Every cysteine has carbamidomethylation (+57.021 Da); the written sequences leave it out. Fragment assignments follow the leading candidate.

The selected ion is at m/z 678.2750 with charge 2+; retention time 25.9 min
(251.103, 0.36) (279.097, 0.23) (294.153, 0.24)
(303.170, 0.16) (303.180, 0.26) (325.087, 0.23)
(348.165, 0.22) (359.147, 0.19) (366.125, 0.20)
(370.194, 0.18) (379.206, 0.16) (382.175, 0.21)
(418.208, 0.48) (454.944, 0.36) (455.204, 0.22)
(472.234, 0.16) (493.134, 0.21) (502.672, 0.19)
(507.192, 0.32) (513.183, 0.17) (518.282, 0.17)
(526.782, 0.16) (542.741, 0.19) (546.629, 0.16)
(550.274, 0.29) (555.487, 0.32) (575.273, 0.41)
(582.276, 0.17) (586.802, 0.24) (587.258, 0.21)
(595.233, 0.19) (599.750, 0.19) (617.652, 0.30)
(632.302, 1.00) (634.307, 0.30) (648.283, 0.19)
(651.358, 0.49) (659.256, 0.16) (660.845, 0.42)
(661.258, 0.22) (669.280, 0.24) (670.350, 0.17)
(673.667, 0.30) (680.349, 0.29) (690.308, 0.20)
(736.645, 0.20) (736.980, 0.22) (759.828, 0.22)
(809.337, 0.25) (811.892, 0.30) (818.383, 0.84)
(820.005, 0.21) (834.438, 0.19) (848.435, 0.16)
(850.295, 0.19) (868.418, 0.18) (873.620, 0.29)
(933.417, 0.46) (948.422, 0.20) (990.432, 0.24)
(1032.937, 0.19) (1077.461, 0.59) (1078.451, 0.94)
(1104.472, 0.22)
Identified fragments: y2 +QR = 303.180 | y3 +D = 418.208 | y5 +DV = 632.302 | y6 +W = 818.383 | y7 +D = 933.417 | y8 +G = 990.432 | y9 +S = 1077.461 | b2 +YD = 279.097 | b3 +S = 366.125 | a2 = 251.103 | p-H2O++ = 669.280
Sequences that fit:
- YDSGDWDVDQR, probability 99%
Modifications: none
Elemental formula: C57H78N16O23
Precursor mass error: -5.3 ppm
Share of listed intensity explained: 27%
Protein match: DUF4159 domain-containing protein (CCNA_02916, A0A0H3CBS4)
Location: 46-56
Measured neutral mass: 1354.535 Da

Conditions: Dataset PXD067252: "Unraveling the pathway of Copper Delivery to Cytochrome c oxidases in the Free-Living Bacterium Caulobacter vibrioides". The sample was sourced from Caulobacter vibrioides NA1000. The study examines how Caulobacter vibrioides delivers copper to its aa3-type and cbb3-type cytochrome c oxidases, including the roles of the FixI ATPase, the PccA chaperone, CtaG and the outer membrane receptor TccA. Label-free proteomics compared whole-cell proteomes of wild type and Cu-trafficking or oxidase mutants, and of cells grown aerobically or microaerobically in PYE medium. Conditions of this sample: strain: NA1000; material: whole cells. Cleavage enzyme: trypsin. Instrument | timsTOF Pro.